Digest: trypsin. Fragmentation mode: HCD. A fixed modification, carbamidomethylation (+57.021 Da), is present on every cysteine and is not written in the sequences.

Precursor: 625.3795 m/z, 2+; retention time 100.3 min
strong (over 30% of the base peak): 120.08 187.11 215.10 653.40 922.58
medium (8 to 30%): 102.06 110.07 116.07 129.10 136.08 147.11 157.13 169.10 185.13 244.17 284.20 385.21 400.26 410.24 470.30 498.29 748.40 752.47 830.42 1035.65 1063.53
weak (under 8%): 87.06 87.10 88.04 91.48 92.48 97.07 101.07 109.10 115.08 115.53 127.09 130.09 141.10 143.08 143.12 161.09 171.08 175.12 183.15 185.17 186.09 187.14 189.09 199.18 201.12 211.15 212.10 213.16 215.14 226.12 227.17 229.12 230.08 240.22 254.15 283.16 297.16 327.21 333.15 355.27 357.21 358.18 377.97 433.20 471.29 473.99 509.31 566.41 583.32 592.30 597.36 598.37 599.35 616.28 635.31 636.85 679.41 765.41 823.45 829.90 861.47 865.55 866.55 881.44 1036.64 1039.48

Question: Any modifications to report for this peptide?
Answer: Yes, the peptide is modified: deamidation on N1.

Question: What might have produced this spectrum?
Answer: N(+0.98)VLGLVPQALPK
Probability correct: 99%

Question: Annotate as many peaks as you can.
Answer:
- y1, 147.11
- y2, 244.17
- y6, 653.40
- y6^2+, 327.21
- y7, 752.47
- y8, 865.55
- y9, 922.58
- y10, 1035.65
- b2, 215.10
- b4, 385.21
- b5, 498.29
- b6, 597.36
- y1-H2O, 129.10
- y1-NH3, 130.09
- a1, 88.04
- a2, 187.11
- a4, 357.21
- a5, 470.30
- internal AL-CO, 157.13
- internal LP-CO, 183.15
- internal AL, 185.13
- internal VL-CO, 185.17
- internal LP, 211.15
- internal VL, 213.16
- internal PQ, 226.12
- internal LGL, 284.20
- internal PQA, 297.16
- internal PQAL, 410.24
- Imm-Q, 101.07

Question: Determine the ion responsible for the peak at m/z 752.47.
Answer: The peak at m/z 752.47 belongs to y7, i.e. the last 7 residues (VPQALPK), charge 1+.